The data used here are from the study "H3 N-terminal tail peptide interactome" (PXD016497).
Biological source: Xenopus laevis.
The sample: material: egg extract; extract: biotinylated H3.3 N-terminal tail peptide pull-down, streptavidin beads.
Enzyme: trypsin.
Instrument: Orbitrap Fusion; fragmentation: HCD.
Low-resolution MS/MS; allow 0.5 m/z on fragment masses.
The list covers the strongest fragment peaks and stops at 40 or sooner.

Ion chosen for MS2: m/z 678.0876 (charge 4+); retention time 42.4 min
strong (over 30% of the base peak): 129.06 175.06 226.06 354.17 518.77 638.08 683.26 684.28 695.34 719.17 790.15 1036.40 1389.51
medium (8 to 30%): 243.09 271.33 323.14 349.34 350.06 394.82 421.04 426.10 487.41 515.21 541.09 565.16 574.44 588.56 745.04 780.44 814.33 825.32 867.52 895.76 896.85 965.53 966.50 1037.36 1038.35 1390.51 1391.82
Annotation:
825.32	y6+
1036.40	y8+
518.77	y8++
1389.51	y11+
695.34	y11++
745.04	y12++
965.53	y16++
515.21	b4+
683.26	b6+
780.44	b7+
129.06	y1-H2O+
684.28	b6+ isotope
1037.36	y8+ isotope
1390.51	y11+ isotope
Peptide candidates:
- KEQEPAPPQDTVPQQPNDYLMRK (probable, 90%)
Elemental formula: C117H185N33O39S
Error: -0.6 ppm
Bond coverage: 7 of 22
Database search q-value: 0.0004
Neutral mass: 2708.321 Da